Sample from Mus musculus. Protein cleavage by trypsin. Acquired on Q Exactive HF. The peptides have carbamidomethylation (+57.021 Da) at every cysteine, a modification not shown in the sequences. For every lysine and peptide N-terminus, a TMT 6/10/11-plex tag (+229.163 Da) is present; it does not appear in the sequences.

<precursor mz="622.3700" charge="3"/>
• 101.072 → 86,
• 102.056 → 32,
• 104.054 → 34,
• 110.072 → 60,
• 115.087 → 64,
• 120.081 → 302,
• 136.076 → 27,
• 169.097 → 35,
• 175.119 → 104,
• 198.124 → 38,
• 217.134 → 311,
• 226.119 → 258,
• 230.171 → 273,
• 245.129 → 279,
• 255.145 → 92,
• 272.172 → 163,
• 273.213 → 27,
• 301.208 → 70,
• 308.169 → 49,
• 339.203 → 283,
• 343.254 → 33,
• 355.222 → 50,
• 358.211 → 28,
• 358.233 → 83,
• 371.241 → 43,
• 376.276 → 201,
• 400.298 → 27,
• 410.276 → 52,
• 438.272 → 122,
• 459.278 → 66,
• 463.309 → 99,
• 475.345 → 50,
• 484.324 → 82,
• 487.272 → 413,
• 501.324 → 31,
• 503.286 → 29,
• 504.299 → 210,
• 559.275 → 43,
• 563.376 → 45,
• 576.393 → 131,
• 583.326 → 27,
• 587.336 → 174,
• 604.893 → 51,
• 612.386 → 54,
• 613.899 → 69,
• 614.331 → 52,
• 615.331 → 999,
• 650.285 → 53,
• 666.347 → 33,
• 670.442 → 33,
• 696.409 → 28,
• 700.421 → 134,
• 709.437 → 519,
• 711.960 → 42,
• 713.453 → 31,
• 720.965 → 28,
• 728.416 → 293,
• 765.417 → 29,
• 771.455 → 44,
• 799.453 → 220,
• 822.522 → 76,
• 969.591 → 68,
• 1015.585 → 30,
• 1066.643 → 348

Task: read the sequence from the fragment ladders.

Given a precursor m/z of 622.3700 and a charge of 3+, the neutral mass equals 1864.088 Da.

The y ions, taken from the C-terminus, build up from water plus a proton (19.018):
y1 175.119: +156.101 = R
y2 272.172: +97.053 = P
y3 371.241: +99.069 = V
y4 484.324: +113.083 = L/I
y5 612.386: +128.062 = Q
y6 709.437: +97.051 = P
y7 822.522: +113.085 = L/I
y8 969.591: +147.069 = F
y9 1066.643: +97.052 = P
Delta mass, final y ion to intact peptide (MH+): 798.45 = an unresolved gap

b series, N-terminal residue first, counted from a proton (1.007):
b1 301.208: +300.201 = A with the terminal +229.16
b2 358.233: +57.025 = G
b3 487.272: +129.039 = E
b4 615.331: +128.059 = Q
b5 728.416: +113.085 = L/I
b6 799.453: +71.037 = A

Sequence matched: AGEQLAPFLPQLVPR (theoretical mass 1864.077 Da). The steps do not tell L from I, so the letters chosen there are not shown by the ladders.

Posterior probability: 99%
Marked peaks: 175.12 is y1 +R | 272.17 is y2 +P | 371.24 is y3 +V | 484.32 is y4 +L | 612.39 is y5 +Q | 709.44 is y6 +P | 355.22 is y6++ | 822.52 is y7 +L | 969.59 is y8 +F | 1066.64 is y9 +P | 301.21 is b1 +A | 358.23 is b2 +G | 487.27 is b3 +E | 615.33 is b4 +Q | 728.42 is b5 +L | 799.45 is b6 +A | 255.15 is y2-NH3 | 273.21 is a1 | 459.28 is a3 | 587.34 is a4 | 700.42 is a5 | 771.46 is a6 | 169.10 is int AP | 198.12 is int PQ-CO | 217.13 is int PF-CO | 226.12 is int PQ | 245.13 is int PF | 339.20 is int LPQ | 358.21 is int PFL | 438.27 is int PQLV | 583.33 is int PFLPQ | 696.41 is int PFLPQL | 101.07 is imm. Q | 102.06 is imm. E | 120.08 is imm. F | 230.17 is cleaved tag